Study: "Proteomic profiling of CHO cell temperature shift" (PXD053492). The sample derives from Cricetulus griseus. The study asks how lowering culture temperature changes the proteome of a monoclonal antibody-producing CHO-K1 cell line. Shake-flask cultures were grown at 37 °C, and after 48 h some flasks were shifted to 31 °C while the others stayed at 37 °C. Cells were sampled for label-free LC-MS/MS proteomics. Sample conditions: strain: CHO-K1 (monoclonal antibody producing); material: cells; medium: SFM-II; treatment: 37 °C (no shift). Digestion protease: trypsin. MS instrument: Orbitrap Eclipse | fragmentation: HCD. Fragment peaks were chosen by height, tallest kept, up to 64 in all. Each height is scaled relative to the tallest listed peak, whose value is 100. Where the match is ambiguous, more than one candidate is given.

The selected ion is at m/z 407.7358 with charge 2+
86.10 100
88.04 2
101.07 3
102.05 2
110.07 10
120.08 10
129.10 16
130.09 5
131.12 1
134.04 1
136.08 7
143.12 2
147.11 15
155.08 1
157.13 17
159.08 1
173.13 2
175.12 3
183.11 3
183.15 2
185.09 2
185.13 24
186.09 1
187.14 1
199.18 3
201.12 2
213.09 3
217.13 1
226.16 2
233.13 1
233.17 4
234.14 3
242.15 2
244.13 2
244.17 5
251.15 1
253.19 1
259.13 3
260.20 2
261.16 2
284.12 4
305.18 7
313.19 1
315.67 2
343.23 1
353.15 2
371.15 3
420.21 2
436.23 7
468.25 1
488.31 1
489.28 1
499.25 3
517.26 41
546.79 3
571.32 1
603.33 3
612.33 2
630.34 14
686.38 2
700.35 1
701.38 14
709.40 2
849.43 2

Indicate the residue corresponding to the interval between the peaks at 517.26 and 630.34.
The gap comes to 113.08. The residue that fits is leucine or isoleucine (L/I), residue mass 113.08.

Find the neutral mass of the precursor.
M = (m/z − 1.00728) × 2 = 813.457 Da.

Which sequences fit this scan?
IAIPDASK (secure)

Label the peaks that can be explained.
L/I immonium = 86.10; y5 = 517.26; b2 = 185.13; a2 = 157.13; y1-H2O = 129.10; y1 = 147.11; y6 = 630.34; y7 = 701.38; y3 = 305.18; y1-NH3 = 130.09; int(PDA) = 284.12; y5-H2O = 499.25; int(PD) = 213.09; y2 = 234.14; int(PDAS) = 371.15; y5++ = 259.13; int(PD-CO) = 185.09; y4 = 420.21; y6++ = 315.67; D immonium = 88.04; int(AS) = 159.08